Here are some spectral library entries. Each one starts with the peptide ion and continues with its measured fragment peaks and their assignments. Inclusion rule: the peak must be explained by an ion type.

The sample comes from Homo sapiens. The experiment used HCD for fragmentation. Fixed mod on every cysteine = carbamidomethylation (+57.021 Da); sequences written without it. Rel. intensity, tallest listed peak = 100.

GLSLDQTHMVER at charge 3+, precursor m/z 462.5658
110.071, 9% Imm-H;
143.118, 100% a2;
171.112, 24% b2;
173.128, 53% internal-LS-CO;
175.119, 20% y1;
183.113, 3% internal-LS-H2O;
201.123, 18% internal-LS;
229.118, 3% internal-LD;
240.134, 5% b3-H2O;
244.093, 8% internal-DQ;
258.144, 5% b3;
304.161, 9% y2;
316.150, 6% internal-SLD;
336.168, 10% y5++;
386.690, 8% y6++;
403.229, 16% y3;
441.715, 11% y7-H2O++;
442.209, 20% y7-NH3++;
450.721, 6% y7++;
482.198, 3% internal-DQTH;
499.227, 7% y8-H2O++;
508.234, 45% y8++;
534.269, 33% y4;
555.770, 3% y9-H2O++;
556.267, 3% y9-NH3++;
564.776, 16% y9++;
599.285, 7% y10-H2O++;
599.784, 8% y10-NH3++;
608.292, 40% y10++;
671.328, 40% y5;
772.375, 31% y6;
883.410, 6% y7-NH3;
900.434, 12% y7;
998.434, 3% y8-NH3;
1015.460, 23% y8
Confidence: very strong

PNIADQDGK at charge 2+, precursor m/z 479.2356
129.102, 9% y1-H2O;
147.113, 7% y1;
204.135, 45% y2;
212.104, 91% b2;
325.188, 39% b3;
396.224, 10% b4;
447.222, 10% y4;
470.723, 49% prec-NH3++;
562.248, 26% y5;
633.286, 100% y6;
746.368, 66% y7;
754.339, 35% b7;
860.415, 62% y8
Confidence: very strong

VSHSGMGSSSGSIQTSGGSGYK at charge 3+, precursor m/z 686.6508
129.104, 17% y1-H2O;
130.087, 10% y1-NH3;
147.114, 24% y1;
433.708, 25% y9-H2O++;
511.252, 9% y5;
522.217, 20% b12-H2O++;
531.224, 12% b12++;
568.276, 27% y6;
599.263, 12% b6;
655.310, 52% y7;
721.339, 17% y16-H2O++;
743.318, 10% b8;
756.359, 100% y8;
812.344, 12% b9-H2O;
830.351, 11% b9;
866.407, 21% y9-H2O;
867.392, 49% y9-NH3;
884.418, 75% y9;
974.399, 12% b11;
997.495, 13% y10;
1043.432, 51% b12-H2O;
1061.444, 40% b12;
1156.514, 11% b13-H2O;
1174.525, 10% b13
Confidence: very strong

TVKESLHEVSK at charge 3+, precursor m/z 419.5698
110.072, 6% Imm-H;
129.103, 68% y1-H2O;
130.087, 8% y1-NH3;
147.114, 7% y1;
173.130, 100% a2;
201.125, 13% b2;
216.135, 4% y2-H2O;
234.146, 19% y2;
300.164, 16% y5++;
330.167, 7% internal-ESL;
333.215, 5% y3;
385.886, 4% y10+++;
386.220, 4% y10+++ M+1;
398.224, 7% b7++;
413.566, 5% prec-H2O+++;
455.741, 6% y8-H2O++;
462.259, 14% y4;
464.744, 5% y8++;
519.785, 6% y9-H2O++;
520.276, 7% y9-NH3++;
528.791, 56% y9++;
599.319, 6% y5;
799.431, 17% y7;
910.475, 5% y8-H2O;
928.478, 16% y8
Confidence: very strong

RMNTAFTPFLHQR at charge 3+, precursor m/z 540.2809
110.072, 16% Imm-H;
120.081, 69% Imm-F;
175.119, 18% y1;
217.134, 17% internal-PF-CO;
220.621, 5% y3++;
221.128, 5% internal-FT-CO;
245.129, 13% internal-PF;
249.124, 8% internal-FT;
303.177, 15% y2;
399.224, 30% y6++;
411.702, 9% b7++;
440.237, 42% y3;
503.238, 20% b4;
546.280, 7% a5;
553.321, 36% y4;
574.277, 66% b5;
693.355, 13% a6;
700.389, 26% y5;
721.345, 63% b6;
794.398, 10% a7;
797.442, 100% y6;
804.380, 10% b7-H2O;
822.392, 40% b7;
898.486, 9% y7;
1066.518, 7% b9
Confidence: very strong